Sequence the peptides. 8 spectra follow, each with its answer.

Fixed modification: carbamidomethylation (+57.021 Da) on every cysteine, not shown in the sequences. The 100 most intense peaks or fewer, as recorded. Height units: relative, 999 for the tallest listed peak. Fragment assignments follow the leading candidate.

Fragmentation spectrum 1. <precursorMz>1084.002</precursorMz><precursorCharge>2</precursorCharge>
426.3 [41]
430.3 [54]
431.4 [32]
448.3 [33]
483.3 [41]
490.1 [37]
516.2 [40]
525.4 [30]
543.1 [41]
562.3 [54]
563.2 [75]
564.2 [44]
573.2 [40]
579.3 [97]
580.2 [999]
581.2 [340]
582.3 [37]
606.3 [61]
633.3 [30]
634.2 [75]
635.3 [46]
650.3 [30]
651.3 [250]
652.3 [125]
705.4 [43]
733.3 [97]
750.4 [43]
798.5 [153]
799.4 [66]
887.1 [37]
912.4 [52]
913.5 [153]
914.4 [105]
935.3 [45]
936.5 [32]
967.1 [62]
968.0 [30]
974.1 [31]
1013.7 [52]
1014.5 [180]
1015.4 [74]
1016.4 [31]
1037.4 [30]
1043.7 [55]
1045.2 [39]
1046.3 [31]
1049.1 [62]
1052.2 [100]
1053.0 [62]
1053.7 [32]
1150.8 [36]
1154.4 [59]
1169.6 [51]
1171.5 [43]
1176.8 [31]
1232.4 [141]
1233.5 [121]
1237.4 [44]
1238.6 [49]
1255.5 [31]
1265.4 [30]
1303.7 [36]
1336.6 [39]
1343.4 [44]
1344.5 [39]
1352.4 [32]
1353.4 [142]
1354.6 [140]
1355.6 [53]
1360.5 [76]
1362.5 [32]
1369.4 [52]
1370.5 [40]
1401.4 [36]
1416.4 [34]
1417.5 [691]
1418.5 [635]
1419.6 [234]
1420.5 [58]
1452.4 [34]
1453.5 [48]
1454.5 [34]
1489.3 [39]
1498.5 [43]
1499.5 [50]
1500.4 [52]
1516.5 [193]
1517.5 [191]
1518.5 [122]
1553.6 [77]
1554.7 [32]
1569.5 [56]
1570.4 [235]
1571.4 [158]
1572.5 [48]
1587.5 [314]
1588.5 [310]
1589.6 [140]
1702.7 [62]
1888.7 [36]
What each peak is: 426.3 = y3 +FQK(+4), 483.3 = y4 +G, 798.5 = y7 +FAP, 913.5 = y8 +D, 1014.5 = y9 +T, 1232.4 = y11 +M(ox)A, 1360.5 = y12 +Q, 1417.5 = y13 +G, 935.3 = b9, 1369.4 = b13, 1888.7 = b18, 733.3 = b7-NH3, 1237.4 = b12-NH3, 1352.4 = b13-NH3, 1570.4 = b15-NH3, 580.2 = y5 or b5, 651.3 = y6 or b6, 1516.5 = b14 or y14, 1587.5 = b15 or y15, 799.4 = y7 M+1, 914.4 = y8 M+1, 936.5 = b9 M+1, 1015.4 = y9 M+1, 1233.5 = y11 M+1, 1370.5 = b13 M+1, 1418.5 = y13 M+1, 1571.4 = b15-NH3 M+1
What it could be:
  YAACNAVGQM(ox)ATDFAPGFQK(+4) - confident
Modifications: oxidation on M10 and a SILAC label on K20
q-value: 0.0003
Protein match: Importin-5 (IPO5, O00410)
Taxon: Homo sapiens

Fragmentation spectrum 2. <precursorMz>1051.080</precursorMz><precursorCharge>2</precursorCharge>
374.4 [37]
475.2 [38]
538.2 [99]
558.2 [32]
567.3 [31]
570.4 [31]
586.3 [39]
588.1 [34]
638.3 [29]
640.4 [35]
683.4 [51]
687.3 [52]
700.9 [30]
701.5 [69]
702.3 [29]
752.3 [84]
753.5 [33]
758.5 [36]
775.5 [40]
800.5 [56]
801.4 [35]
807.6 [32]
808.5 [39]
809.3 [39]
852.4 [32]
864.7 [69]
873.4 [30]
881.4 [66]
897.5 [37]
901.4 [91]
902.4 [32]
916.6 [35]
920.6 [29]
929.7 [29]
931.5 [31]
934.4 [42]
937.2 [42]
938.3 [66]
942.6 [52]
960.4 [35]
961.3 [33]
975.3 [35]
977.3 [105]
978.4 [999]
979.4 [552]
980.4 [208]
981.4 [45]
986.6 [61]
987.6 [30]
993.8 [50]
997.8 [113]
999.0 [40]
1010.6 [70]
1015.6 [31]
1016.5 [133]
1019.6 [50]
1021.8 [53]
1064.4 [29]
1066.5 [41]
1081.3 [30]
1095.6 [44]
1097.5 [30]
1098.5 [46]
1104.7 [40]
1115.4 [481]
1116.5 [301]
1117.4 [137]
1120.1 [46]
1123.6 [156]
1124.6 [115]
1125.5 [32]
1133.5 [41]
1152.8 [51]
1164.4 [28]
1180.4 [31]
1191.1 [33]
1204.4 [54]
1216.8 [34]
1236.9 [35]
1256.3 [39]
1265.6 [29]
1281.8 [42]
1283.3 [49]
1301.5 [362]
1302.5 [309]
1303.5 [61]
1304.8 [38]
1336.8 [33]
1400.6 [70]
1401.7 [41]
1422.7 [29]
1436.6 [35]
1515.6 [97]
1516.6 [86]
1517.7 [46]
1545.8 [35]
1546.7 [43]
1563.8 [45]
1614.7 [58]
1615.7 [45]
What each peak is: 538.2 = y4, 752.3 = y6 +LT, 881.4 = y7 +E, 978.4 = y8 +P, 1115.4 = y9 +H, 1301.5 = y10 +W, 1400.6 = y11 +V, 1515.6 = y12 +D, 1614.7 = y13 +V, 586.3 = b5, 800.5 = b7 +DV, 986.6 = b8 +W, 1123.6 = b9 +H, 1563.8 = b13, 960.4 = y8-H2O, 1097.5 = y9-H2O, 1098.5 = y9-NH3, 683.4 = b6-H2O, 1545.8 = b13-H2O, 753.5 = y6 M+1, 801.4 = b7 M+1, 979.4 = y8 M+1, 987.6 = b8 M+1, 1116.5 = y9 M+1, 1124.6 = b9 M+1, 1302.5 = y10 M+1, 1401.7 = y11 M+1, 1516.6 = y12 M+1, 1615.7 = y13 M+1
What it could be:
  LIFIVDVWHPELTPQQR(+10) - confident
Modifications: a heavy SILAC label on R17
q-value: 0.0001
Protein match: Aspartyl/asparaginyl beta-hydroxylase (ASPH, Q12797)
Taxon: Homo sapiens

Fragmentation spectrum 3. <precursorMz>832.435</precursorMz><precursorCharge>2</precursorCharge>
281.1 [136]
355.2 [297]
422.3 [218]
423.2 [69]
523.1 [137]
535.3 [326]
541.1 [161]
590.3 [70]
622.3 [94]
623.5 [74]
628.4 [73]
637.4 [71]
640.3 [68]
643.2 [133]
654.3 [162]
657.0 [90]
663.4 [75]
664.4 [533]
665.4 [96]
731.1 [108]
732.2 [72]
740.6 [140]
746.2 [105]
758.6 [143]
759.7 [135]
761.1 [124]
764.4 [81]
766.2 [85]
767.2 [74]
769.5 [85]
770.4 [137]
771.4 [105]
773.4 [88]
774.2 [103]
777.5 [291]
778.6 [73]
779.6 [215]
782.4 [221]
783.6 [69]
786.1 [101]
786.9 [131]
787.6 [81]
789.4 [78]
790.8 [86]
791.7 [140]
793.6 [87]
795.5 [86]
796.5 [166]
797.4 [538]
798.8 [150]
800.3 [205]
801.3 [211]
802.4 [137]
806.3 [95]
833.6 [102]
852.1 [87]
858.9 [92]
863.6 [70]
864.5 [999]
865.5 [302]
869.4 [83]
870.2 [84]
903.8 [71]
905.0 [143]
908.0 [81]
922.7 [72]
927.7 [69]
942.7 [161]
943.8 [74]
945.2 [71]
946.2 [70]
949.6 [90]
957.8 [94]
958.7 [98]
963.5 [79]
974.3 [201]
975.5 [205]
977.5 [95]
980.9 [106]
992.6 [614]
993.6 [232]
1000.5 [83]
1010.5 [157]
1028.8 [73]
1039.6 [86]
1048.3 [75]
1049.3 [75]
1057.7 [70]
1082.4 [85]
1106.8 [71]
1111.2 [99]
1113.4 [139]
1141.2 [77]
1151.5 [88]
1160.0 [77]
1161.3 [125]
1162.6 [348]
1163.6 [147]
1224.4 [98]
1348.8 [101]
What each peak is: 422.3 = y4, 535.3 = y5 +I, 664.4 = y6 +E, 777.5 = y7 +L, 864.5 = y8 +S, 992.6 = y9 +Q, 1162.6 = y11 +GL, 1348.8 = y13 +GE, 800.3 = b8, 1000.5 = b10 +SL, 975.5 = y9-NH3, 637.4 = y12-H2O^2, 355.2 = b4-H2O, 541.1 = b6-H2O, 654.3 = b7-H2O, 869.4 = b9-H2O, 423.2 = y4 M+1, 665.4 = y6 M+1, 778.6 = y7 M+1, 865.5 = y8 M+1, 993.6 = y9 M+1, 1163.6 = y11 M+1
What it could be:
  EGEGEGLQSLEIGIAR(+6) - confident
Modifications: a heavy SILAC label on R16
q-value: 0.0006
Protein match: Protein AHNAK2 (AHNAK2, Q8IVF2)
Taxon: Homo sapiens

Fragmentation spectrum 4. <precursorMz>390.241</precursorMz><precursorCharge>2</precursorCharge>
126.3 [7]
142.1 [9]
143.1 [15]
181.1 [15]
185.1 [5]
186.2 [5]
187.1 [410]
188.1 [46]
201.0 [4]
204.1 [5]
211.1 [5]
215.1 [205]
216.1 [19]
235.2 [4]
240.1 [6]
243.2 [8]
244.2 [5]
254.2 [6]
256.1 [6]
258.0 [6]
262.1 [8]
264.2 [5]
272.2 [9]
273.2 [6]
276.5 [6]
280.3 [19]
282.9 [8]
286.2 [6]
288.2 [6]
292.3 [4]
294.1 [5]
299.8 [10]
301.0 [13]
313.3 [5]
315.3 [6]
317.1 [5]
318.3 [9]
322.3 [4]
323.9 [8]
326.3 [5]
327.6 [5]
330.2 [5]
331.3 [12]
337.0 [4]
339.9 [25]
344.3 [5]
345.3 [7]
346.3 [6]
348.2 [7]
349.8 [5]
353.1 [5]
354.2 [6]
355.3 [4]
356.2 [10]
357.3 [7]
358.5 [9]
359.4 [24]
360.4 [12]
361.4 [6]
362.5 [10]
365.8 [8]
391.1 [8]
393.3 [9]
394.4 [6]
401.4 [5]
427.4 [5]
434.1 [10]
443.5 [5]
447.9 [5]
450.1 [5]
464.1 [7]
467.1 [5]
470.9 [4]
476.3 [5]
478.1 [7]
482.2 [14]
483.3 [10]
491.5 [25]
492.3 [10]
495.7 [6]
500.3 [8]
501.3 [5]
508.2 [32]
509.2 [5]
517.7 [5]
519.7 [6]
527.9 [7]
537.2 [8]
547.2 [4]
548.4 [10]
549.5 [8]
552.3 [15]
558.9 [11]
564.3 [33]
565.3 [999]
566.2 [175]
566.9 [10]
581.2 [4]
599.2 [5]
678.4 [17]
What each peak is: 508.2 = y4, 565.3 = y5 +G, 339.9 = y6^2 +L, 215.1 = b2 +TL, 187.1 = a2, 509.2 = y4 M+1, 566.2 = y5 M+1
What it could be:
  TLGDLVR(+6) - confident
Modifications: a heavy SILAC label on R7
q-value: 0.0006
Protein match: Stalled ribosome sensor GCN1 (GCN1, Q92616)
Taxon: Homo sapiens

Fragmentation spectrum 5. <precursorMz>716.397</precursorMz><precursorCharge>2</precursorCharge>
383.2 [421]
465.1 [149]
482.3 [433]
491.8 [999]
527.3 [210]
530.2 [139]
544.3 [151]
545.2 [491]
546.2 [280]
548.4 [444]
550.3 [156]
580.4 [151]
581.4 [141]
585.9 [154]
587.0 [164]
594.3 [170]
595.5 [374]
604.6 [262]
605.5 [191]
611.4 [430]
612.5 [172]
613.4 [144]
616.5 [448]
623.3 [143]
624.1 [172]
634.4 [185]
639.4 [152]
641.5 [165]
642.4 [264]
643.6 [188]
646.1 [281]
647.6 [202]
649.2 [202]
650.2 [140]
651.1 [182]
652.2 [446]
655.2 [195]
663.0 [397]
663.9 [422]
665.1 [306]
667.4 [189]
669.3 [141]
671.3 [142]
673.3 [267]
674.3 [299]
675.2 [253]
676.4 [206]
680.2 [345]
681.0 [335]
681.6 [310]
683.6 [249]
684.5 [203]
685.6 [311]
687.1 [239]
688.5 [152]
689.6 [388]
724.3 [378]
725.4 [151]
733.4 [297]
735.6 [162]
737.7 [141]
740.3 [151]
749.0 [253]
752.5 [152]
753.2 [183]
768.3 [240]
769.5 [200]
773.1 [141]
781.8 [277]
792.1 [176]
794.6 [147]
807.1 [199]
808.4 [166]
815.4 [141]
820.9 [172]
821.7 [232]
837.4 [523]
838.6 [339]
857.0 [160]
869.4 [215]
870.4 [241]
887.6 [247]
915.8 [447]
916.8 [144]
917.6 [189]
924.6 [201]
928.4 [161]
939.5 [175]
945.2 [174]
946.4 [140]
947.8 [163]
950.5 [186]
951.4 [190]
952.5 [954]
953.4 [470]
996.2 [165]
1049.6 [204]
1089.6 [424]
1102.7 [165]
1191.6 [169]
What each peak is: 383.2 = y3 +PTR(+10), 482.3 = y4 +V, 611.4 = y5 +E, 724.3 = y6 +I, 837.4 = y7 +I, 952.5 = y8 +D, 1089.6 = y9 +H, 545.2 = y9^2, 950.5 = b8, 1049.6 = b9 +V, 612.5 = y5 M+1, 725.4 = y6 M+1, 838.6 = y7 M+1, 953.4 = y8 M+1
What it could be:
  LQTHDIIEVPTR(+10) - confident
Modifications: a heavy SILAC label on R12
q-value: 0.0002
Protein match: WASH complex subunit 5 (WASHC5, Q12768)
Taxon: Homo sapiens

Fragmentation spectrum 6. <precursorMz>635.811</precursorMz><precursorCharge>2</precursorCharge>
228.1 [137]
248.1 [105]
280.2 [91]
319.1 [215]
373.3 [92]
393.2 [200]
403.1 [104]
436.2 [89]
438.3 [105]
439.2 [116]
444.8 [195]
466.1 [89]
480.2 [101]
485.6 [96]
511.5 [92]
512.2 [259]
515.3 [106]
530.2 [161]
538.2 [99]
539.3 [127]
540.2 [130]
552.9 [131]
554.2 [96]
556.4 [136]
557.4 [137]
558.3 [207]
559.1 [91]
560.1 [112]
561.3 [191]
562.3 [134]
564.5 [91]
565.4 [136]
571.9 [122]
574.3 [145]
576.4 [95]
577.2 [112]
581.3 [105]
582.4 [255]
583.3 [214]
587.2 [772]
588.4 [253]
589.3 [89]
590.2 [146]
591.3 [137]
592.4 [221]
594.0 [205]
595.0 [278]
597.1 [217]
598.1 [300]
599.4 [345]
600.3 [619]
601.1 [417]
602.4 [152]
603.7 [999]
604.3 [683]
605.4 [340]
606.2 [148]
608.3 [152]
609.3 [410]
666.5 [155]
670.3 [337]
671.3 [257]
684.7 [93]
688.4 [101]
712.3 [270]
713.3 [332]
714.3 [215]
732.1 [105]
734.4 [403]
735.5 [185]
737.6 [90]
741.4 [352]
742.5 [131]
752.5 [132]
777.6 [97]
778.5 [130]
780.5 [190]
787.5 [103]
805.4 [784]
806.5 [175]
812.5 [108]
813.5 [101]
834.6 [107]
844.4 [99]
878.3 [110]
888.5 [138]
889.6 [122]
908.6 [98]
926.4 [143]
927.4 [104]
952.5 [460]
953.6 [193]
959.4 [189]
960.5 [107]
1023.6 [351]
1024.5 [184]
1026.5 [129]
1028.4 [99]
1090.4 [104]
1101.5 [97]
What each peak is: 280.2 = y2 +VR(+6), 393.2 = y3 +L, 530.2 = y4 +H, 587.2 = y5 +G, 734.4 = y6 +M(ox), 805.4 = y7 +A, 952.5 = y8 +F, 1023.6 = y9 +A, 592.4 = y10^2 +C, 248.1 = b2 +SC, 319.1 = b3 +A, 466.1 = b4 +F, 878.3 = b8, 1090.4 = b10 +LV, 588.4 = y5 M+1, 735.5 = y6 M+1, 806.5 = y7 M+1, 953.6 = y8 M+1, 1024.5 = y9 M+1
What it could be:
  SCAFAM(ox)GHLVR(+6) - confident
Modifications: oxidation on M6 and a heavy SILAC label on R11
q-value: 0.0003
Protein match: Proteasome adapter and scaffold protein ECM29 (ECPAS, Q5VYK3)
Taxon: Homo sapiens

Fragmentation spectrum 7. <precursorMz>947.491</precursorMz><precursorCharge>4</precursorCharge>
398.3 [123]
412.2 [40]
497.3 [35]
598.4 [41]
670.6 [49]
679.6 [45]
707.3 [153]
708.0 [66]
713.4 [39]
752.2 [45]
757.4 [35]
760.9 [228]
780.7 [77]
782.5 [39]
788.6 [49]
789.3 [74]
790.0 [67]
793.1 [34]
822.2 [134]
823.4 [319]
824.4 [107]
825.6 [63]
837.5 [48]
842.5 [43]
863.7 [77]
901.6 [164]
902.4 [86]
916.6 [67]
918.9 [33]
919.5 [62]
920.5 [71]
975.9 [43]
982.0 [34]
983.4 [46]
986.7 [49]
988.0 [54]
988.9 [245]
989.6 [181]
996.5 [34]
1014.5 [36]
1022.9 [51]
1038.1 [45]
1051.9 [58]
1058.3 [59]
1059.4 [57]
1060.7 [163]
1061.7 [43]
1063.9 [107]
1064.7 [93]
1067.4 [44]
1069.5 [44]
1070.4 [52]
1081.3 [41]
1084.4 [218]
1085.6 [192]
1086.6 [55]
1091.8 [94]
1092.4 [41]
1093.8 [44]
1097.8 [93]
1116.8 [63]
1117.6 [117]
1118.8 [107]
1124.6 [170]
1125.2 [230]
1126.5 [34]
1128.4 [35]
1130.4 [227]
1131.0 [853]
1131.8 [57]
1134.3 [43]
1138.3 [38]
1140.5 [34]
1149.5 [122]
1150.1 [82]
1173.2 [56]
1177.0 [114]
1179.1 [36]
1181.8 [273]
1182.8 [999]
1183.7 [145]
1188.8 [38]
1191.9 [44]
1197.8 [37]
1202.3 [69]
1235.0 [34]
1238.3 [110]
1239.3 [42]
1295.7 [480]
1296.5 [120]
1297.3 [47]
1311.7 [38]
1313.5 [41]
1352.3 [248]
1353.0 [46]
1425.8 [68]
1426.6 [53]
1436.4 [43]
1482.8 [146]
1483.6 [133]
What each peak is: 398.3 = y4, 497.3 = y5 +V, 598.4 = y6 +T, 823.4 = y8 +PQ, 1084.4 = y10 +FN, 842.5 = b7, 760.9 = b13^2, 1060.7 = b19^2, 1181.8 = b21^2 +LE, 1238.3 = b22^2 +I, 1295.7 = b23^2 +D, 1352.3 = b24^2 +I, 1482.8 = b26^2 +FN, 988.9 = b26^3, 1063.9 = b28^3 +PQ, 1097.8 = b29^3 +T, 1131.0 = b30^3 +V, 1182.8 = b32^3 +GV
What it could be:
  R(+10)LNSK(+8)PQDLTDAYGPPSNFLEIDIFNPQTVGVGR(+10) - confident
Modifications: a heavy SILAC label on R1, a heavy SILAC label on K5 and a heavy SILAC label on R34
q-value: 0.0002
Protein match: Sorting nexin-12 (SNX12, Q9UMY4)
Taxon: Homo sapiens

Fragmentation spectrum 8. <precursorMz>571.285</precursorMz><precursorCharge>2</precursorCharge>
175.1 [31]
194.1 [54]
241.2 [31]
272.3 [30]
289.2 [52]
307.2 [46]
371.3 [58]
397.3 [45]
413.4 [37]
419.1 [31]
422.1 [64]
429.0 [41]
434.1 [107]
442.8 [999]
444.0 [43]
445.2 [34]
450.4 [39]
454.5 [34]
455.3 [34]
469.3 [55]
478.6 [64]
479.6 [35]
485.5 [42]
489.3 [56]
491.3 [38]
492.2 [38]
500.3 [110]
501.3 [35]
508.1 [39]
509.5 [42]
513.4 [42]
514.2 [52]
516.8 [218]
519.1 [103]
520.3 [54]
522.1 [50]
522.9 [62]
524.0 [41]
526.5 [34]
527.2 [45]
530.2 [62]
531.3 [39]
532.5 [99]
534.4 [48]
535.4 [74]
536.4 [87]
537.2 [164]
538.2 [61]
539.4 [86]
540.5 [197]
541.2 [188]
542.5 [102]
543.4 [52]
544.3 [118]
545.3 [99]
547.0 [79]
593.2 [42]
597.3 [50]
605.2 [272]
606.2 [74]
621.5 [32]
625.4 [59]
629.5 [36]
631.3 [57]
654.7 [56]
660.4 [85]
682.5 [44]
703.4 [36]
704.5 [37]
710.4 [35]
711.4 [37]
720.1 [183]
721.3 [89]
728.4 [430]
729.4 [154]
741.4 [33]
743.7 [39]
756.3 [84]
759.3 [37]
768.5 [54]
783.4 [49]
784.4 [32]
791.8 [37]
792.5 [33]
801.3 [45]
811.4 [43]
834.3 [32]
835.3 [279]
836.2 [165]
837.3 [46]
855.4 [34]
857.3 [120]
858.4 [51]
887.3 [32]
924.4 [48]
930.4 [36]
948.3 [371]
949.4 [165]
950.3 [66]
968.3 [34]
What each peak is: 605.2 = y4, 720.1 = y5 +D, 835.3 = y6 +D, 948.3 = y7 +L, 194.1 = b2 +GK(+8), 307.2 = b3 +L, 422.1 = b4 +D, 537.2 = b5 +D, 930.4 = y7-H2O, 289.2 = b3-H2O, 519.1 = b5-H2O, 811.4 = b7-NH3, 538.2 = b5 M+1, 606.2 = y4 M+1, 721.3 = y5 M+1, 836.2 = y6 M+1, 949.4 = y7 M+1
What it could be:
  GK(+8)LDDYQER(+10) - confident
Modifications: a heavy SILAC label on K2 and a heavy SILAC label on R9
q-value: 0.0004
Protein match: Caprin-1 (CAPRIN1, Q14444)
Taxon: Homo sapiens

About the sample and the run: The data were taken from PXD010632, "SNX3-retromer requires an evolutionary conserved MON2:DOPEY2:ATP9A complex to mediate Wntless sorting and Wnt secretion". Sample organism: Homo sapiens. Conditions of this sample: strain: RPE-1; material: cell lysate; extract: GFP nanotrap immunoprecipitation; silac channels: GFP (light), GFP-SNX3 (medium), GFP-SNX12 (heavy). Digestion protease: trypsin. Acquired on LTQ Orbitrap Velos with CID. Fragment tolerance: 0.5 m/z.